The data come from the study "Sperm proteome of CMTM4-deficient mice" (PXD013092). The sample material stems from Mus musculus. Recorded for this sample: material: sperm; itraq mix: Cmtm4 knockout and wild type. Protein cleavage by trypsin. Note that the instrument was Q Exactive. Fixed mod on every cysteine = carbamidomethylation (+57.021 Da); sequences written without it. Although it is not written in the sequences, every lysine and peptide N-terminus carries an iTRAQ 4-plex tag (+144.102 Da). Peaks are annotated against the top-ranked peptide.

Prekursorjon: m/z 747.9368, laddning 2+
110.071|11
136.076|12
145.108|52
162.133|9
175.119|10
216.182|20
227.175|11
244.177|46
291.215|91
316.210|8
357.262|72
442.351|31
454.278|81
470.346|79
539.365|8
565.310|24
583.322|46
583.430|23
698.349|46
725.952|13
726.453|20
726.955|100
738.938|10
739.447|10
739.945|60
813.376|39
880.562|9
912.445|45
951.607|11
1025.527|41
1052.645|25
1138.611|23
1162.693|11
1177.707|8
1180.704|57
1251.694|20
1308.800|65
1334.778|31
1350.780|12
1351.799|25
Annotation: 136.076 = Imm-Y, 145.108 = cleaved tag, 216.182 = a1, 227.175 = internal LL, 244.177 = b1, 291.215 = y1, 357.262 = b2, 442.351 = a3, 454.278 = y2, 470.346 = b3, 565.310 = y3-H2O, 583.322 = y3, 583.430 = b4, 698.349 = y4, 738.938 = precursor-H2O²⁺, 813.376 = y5, 912.445 = y6, 1025.527 = y7, 1138.611 = y8, 1251.694 = y9
Possible peptides: {"VLLLVDDEYK": "high, 99%"}
Modifications: only the fixed ones
Molecular formula: C64[13C]6H115N13[15N]2O20
Mass error: +0.4 ppm
Species: Mus musculus
Observed mass: 1493.859 Da
Residues the ladder does not order: none